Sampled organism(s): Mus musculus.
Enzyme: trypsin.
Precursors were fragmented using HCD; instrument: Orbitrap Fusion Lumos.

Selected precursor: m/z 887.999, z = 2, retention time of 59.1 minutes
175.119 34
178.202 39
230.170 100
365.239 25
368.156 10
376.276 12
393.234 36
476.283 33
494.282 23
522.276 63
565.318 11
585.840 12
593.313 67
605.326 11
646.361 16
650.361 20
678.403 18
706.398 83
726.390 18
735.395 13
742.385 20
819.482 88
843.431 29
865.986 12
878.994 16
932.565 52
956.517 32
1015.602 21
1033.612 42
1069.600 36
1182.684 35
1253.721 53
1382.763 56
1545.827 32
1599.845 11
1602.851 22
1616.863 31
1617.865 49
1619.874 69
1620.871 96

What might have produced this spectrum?
(+229.16)-YEALLLTHETSIR (confidence 99%)

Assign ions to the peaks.
175.119 -> y1+, 230.170 -> intact tag, 365.239 -> a1+, 368.156 -> int. THE, 393.234 -> b1+, 476.283 -> y4+, 494.282 -> a2+, 522.276 -> b2+, 565.318 -> a3+, 585.840 -> b8++, 593.313 -> b3+, 605.326 -> y5+, 650.361 -> b9++, 678.403 -> a4+, 706.398 -> b4+, 735.395 -> b11-H2O++, 742.385 -> y6+, 819.482 -> b5+, 843.431 -> y7+, 878.994 -> p-H2O++, 932.565 -> b6+, 956.517 -> y8+, 1015.602 -> b7-H2O+, 1033.612 -> b7+, 1069.600 -> y9+, 1182.684 -> y10+, 1253.721 -> y11+, 1382.763 -> y12+

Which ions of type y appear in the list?
y1, y4, y5, y6, y7, y8, y9, y10, y11 and y12.